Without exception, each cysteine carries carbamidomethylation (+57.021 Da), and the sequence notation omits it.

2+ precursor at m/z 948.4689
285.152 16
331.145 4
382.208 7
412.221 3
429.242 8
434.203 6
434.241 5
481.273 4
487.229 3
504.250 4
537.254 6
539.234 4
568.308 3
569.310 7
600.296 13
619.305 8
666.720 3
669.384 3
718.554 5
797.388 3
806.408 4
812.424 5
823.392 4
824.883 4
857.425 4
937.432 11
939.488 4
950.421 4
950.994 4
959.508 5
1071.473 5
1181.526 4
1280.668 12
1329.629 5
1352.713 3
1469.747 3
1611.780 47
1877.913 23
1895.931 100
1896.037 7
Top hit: QGVPSVFLMTGFQNGGEK
Certainty: doubtful
Measured neutral mass: 1894.923 Da
Marked peaks:
  285.152 b3+
  382.208 b4+
  434.203 internal-TGFQ
  504.250 y5+
  568.308 b6+
  797.388 y15-H2O++
  806.408 y15++
  937.432 y9+
  959.508 b9+
  1611.780 y15+
  1895.931 parent+

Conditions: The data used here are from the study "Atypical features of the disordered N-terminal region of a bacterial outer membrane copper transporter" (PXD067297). Organism of origin: Caulobacter vibrioides NA1000. Experimental condition: strain: NA1000; medium: PYE. For digestion, trypsin was used. The mass spectrometer was timsTOF Pro.